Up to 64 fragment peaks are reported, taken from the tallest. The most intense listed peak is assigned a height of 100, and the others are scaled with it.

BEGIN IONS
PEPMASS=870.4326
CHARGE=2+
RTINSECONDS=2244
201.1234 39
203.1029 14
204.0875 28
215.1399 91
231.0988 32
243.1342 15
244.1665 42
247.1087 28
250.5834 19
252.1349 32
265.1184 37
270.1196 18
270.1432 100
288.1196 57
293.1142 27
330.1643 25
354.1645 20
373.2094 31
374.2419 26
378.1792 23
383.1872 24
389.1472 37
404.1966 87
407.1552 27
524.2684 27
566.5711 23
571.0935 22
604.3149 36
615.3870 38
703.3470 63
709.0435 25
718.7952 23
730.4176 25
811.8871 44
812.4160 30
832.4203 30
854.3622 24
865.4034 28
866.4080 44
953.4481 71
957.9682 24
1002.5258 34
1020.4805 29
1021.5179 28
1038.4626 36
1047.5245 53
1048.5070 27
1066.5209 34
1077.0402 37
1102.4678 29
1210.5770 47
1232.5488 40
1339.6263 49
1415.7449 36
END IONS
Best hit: LSSIEYNTDITVC(cam)PK [secure, 99%]
Molecular formula: C75H122N18O27S
Calculated monoisotopic mass: 1738.8448 Da
Mass error: +3.4 ppm
Intensity explained: 31%
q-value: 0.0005
Protein: Pancreatic lipase-related protein 2-like (LOC113511950, A0A6J1WD77)
Position in protein: 491-505
Organism: Galleria mellonella
Precursor neutral mass: 1738.851 Da
Residues the ladder does not order: L1-S2, S3-I4, N7-T8, D9-I10, T11-V12, P14-K15
Ion assignments:
mz,ion
201.1234,b2
244.1665,y2
270.1432,b3-H2O
330.1643,internal-SIE
389.1472,internal-EYN-H2O
404.1966,y3
407.1552,internal-EYN
524.2684,y9 2+
604.3149,y5
832.4203,y7
1047.5245,y9
1210.5770,y10
1339.6263,y11

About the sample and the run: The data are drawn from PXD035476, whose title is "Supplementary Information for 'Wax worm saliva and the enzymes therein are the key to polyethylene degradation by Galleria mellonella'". Sample origin: Galleria mellonella. The sample: material: saliva; time: larva; medium: beeswax. Digestion was done with trypsin. The peptides were measured on Q Exactive HF.